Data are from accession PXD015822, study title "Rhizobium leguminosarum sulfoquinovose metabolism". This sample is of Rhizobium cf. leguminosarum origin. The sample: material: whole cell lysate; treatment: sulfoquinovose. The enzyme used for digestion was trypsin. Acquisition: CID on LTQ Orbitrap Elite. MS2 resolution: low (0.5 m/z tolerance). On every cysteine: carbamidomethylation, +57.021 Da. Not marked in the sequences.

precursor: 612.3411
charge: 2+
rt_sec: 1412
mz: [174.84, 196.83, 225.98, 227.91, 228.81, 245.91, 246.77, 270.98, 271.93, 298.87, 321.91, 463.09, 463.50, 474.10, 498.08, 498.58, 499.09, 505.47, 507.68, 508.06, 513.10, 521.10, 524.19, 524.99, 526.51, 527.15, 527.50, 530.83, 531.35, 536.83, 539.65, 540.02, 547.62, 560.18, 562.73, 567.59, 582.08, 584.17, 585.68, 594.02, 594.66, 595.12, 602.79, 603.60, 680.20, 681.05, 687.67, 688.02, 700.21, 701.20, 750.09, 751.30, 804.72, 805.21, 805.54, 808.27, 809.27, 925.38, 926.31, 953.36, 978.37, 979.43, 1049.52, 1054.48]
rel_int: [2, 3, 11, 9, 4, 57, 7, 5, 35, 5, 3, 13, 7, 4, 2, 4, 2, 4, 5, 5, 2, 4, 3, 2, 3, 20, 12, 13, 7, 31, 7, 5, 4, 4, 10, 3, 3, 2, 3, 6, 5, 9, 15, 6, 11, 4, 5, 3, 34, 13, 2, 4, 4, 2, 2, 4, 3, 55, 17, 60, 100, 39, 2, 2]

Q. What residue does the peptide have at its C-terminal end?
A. Arginine [R].

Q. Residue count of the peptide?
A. 12 residues long.

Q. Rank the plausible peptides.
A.
* VAGAPKPEIDAR, 99%

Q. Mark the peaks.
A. b10 at 978.37, y2 at 245.91, y8 at 925.38, b10 isotope at 979.43, y6 at 700.21, y10++ at 527.15, y8 isotope at 926.31, y6 isotope at 701.20, y8++ at 463.09, y11++ at 562.73, b3 at 227.91, a4 at 270.98, y4 at 474.10, b6 at 524.19, y1 at 174.84, b11 at 1049.52

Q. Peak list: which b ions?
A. b3, b6, b10 and b11.

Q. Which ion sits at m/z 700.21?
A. Ion y6 is the peak at m/z 700.21: the last 6 residues (PEIDAR), charge 1+.

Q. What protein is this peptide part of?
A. Spermidine/putrescine ABC transporter ATP-binding protein (A4U53_14825, A0A179BX37, Rhizobium leguminosarum), residues 102 to 113; number of other genes with the same peptide: 15.